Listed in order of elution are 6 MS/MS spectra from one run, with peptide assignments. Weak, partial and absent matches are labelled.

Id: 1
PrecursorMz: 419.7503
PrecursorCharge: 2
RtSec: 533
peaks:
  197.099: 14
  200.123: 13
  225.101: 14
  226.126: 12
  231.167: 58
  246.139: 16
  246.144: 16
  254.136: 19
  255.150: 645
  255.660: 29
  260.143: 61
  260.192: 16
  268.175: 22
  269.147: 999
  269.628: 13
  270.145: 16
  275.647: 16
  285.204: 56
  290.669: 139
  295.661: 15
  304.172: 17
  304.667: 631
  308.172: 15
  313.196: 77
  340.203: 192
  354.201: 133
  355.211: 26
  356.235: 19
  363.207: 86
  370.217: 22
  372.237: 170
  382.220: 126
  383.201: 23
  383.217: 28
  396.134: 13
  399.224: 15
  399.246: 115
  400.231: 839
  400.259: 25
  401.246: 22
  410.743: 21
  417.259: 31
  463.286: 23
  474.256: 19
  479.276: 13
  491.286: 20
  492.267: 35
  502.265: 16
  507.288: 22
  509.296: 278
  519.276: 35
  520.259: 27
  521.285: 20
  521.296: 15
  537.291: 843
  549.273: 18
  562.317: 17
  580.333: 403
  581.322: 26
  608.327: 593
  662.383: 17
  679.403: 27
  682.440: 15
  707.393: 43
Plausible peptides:
#1 RGVSHAVL (prob. 90%)
Calculated monoisotopic mass: 837.4821 Da | Protein: All-trans-retinol 13,14-reductase (Retsat, Q64FW2)
Identified fragments: y(2)+ at 231.17, b(5)-H2O++ at 260.14, b(5)++ at 269.15, a(3)+ at 285.20, b(6)-H2O++ at 295.66, b(6)++ at 304.67, internal HAV at 308.17, b(3)+ at 313.20, b(7)++ at 354.20, a(4)+ at 372.24, b(4)-H2O+ at 382.22, b(4)-NH3+ at 383.20, b(4)+ at 400.23, parent-H2O++ at 410.74, a(5)+ at 509.30, b(5)-H2O+ at 519.28, b(5)-NH3+ at 520.26, b(5)+ at 537.29, a(6)+ at 580.33, b(6)+ at 608.33, a(7)+ at 679.40, b(7)+ at 707.39

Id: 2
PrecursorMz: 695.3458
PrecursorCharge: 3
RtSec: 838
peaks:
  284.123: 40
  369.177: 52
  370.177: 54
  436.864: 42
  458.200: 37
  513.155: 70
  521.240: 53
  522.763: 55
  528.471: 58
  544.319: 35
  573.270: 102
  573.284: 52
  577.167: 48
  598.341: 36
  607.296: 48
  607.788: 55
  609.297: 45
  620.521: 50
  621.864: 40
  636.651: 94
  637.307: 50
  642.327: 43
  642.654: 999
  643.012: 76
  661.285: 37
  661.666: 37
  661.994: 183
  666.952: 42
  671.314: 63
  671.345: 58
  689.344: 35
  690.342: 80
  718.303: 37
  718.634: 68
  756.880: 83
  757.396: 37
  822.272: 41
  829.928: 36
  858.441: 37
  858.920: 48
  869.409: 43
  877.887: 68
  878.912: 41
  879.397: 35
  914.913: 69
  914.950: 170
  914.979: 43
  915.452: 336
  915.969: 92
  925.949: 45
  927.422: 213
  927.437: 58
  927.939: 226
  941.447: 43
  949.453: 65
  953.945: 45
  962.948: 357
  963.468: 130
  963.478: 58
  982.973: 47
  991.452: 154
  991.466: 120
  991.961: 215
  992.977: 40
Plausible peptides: unassigned

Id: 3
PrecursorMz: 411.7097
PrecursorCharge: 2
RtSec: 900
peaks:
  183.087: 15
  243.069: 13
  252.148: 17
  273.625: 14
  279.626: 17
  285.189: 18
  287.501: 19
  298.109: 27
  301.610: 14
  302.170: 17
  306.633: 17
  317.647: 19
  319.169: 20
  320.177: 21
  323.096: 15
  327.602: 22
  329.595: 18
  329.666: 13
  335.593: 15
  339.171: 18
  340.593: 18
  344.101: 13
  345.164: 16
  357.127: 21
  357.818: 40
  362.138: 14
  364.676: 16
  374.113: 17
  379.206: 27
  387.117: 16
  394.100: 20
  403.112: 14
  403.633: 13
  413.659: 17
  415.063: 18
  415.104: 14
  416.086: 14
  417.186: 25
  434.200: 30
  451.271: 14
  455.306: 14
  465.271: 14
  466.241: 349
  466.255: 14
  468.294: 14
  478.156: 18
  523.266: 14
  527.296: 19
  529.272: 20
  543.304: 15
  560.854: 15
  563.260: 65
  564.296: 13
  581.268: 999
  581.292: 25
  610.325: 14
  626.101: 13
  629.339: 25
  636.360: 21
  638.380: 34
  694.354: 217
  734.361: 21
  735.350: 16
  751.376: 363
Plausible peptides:
#1 AGLDSRGF (prob. 95%)
Calculated monoisotopic mass: 821.4032 Da | Protein: Adenine phosphoribosyltransferase (Aprt, P08030)
Identified fragments: b(4)-H2O+ at 339.17, y(3)+ at 379.21, y(4)+ at 466.24, y(5)-H2O+ at 563.26, y(5)+ at 581.27, y(6)+ at 694.35, y(7)+ at 751.38

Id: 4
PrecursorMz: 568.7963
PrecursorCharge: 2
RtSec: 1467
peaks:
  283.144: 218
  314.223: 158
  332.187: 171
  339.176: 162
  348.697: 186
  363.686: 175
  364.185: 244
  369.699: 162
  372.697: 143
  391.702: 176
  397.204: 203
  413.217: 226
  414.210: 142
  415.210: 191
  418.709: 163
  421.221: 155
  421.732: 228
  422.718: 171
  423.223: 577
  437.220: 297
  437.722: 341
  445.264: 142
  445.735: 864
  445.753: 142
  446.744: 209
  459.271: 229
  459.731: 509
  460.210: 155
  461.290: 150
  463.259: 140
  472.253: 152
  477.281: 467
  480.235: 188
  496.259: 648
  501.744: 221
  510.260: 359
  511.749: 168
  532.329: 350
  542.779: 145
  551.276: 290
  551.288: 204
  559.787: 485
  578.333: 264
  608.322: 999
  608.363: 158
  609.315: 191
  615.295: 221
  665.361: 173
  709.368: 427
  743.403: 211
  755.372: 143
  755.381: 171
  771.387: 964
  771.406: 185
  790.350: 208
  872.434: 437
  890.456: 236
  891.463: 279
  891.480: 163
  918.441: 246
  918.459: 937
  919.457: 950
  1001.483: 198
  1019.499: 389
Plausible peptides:
#1 KGKYMYFTV (prob. 85%)
#2 something unlisted (prob. 15%)
Calculated monoisotopic mass: 1135.5736 Da | Protein: Pleckstrin homology-like domain family A member 1 (Phlda1, Q62392)
Identified fragments: b(3)+ at 314.22, b(4)-H2O+ at 459.27, b(7)++ at 459.73, b(4)+ at 477.28, b(8)-NH3++ at 501.74, b(8)++ at 510.26, parent-H2O++ at 559.79, b(5)+ at 608.32, b(6)+ at 771.39, a(7)+ at 890.46, b(7)+ at 918.46, b(7)+ isotope at 919.46, b(8)-H2O+ at 1001.48, b(8)+ at 1019.50

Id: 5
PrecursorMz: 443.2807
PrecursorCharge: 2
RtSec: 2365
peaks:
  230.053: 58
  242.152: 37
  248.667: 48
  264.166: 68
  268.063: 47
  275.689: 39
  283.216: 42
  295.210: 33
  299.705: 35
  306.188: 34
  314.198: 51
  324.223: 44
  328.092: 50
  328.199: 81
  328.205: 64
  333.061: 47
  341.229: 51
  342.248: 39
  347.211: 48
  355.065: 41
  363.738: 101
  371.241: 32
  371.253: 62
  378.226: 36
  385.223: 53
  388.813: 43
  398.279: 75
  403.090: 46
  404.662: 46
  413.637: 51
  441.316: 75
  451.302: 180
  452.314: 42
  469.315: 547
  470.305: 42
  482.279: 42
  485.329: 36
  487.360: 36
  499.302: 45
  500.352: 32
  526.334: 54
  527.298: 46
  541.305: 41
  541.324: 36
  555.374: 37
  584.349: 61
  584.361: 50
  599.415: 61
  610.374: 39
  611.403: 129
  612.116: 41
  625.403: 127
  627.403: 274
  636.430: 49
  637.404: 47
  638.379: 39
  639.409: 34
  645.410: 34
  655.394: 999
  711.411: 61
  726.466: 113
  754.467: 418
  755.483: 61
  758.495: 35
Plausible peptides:
#1 AGIKVWVL (prob. 20%)
#2 AGLKVWVL (prob. 20%)
#3 something unlisted (prob. 60%)
Identified fragments for the leading candidate: b(3)+ at 242.15, y(5)-NH3++ at 314.20, b(6)++ at 328.20, internal VWV at 385.22, internal GIKV at 398.28, b(5)-H2O+ at 451.30, b(5)+ at 469.32, a(6)+ at 627.40, b(6)+ at 655.39, a(7)+ at 726.47, b(7)+ at 754.47

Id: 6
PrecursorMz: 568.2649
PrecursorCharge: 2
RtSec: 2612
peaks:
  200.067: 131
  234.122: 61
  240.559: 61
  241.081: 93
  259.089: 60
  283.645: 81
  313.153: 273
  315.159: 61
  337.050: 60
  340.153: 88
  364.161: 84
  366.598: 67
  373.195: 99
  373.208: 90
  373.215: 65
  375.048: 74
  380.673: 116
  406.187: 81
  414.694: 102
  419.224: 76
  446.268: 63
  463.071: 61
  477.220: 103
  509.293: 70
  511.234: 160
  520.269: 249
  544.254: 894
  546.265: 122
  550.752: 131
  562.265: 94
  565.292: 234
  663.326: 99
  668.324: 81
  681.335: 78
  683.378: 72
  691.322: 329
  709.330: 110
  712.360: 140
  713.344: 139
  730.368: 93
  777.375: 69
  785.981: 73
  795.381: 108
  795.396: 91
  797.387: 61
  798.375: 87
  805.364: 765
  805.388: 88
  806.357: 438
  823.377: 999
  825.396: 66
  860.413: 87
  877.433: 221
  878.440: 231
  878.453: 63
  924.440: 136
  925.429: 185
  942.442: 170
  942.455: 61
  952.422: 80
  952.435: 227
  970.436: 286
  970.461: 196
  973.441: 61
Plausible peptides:
#1 EEFRFNFF (prob. 95%)
Calculated monoisotopic mass: 1134.5134 Da | Protein: UPF0488 protein C8orf33 homolog (Q3U6N9)
Identified fragments: b(2)-H2O+ at 241.08, b(2)+ at 259.09, y(2)+ at 313.15, b(7)-NH3++ at 477.22, b(4)-H2O+ at 544.25, b(4)+ at 562.27, a(5)+ at 681.34, b(5)-H2O+ at 691.32, b(5)+ at 709.33, y(5)-NH3+ at 713.34, y(5)+ at 730.37, a(6)+ at 795.38, b(6)-H2O+ at 805.36, b(6)-NH3+ at 806.36, b(6)+ at 823.38, y(6)-NH3+ at 860.41, y(6)+ at 877.43, y(6)+ isotope at 878.44, a(7)+ at 942.44, b(7)-H2O+ at 952.44, b(7)+ at 970.44

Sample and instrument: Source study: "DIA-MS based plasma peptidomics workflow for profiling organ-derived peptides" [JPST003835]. Material from Mus musculus was analysed. Endogenous peptide extraction from mouse plasma (6 µL equivalent) and organs (400 µg equivalent); timsTOF HT LC-MS with DDA and DIA acquisition; some liver DDA runs compare precursor charge ranges 1-5 and 2-5. Experimental condition: material: plasma; extract: endogenous peptide extract. Data were acquired on peptides that had not been treated with a protease. Acquisition instrument: timsTOF HT.